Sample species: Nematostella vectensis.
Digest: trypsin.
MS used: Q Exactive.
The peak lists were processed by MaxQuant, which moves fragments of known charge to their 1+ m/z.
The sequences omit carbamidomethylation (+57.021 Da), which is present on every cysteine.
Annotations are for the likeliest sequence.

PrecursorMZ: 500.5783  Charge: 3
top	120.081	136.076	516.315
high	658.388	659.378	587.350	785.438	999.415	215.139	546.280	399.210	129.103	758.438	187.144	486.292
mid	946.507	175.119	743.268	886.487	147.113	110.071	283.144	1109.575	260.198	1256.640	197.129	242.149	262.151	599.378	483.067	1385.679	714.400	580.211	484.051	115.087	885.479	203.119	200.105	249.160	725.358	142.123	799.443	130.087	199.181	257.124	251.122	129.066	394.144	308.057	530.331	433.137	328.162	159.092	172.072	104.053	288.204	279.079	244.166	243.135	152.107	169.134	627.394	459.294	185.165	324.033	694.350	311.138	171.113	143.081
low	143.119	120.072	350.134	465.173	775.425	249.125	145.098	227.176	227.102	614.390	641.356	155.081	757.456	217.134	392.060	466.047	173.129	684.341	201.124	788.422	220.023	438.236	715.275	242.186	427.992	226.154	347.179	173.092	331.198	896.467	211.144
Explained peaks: 147.113 = y1 +K, 260.198 = y2 +I, 459.294 = y4 +AQ, 516.315 = y5 +G, 587.350 = y6 +A, 658.388 = y7 +A, 757.456 = y8 +V, 394.144 = b3 +FMD, 580.211 = b5 +AD, 743.268 = b6 +Y, 129.103 = y1-H2O, 130.087 = y1-NH3, 242.186 = y2-H2O, 641.356 = y7-NH3, 251.122 = a2, 715.275 = a6, 200.105 = int. AAG, 242.149 = int. VAA, 257.124 = int. GAQ, 328.162 = int. AGAQ, 350.134 = int. ADY, 433.137 = int. MDAD, 104.053 = imm M, 120.081 = imm F, 136.076 = imm Y
Call: FMDADYVAAGAQIK
Conf.: 99%
Calculated monoisotopic mass: 1498.7126 Da
Mass error: +0.3 ppm
Explained intensity: 41%
Bond coverage: 9 of 13
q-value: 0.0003
Order not shown by the fragments: F1-D3, A4-D5, A11-Q12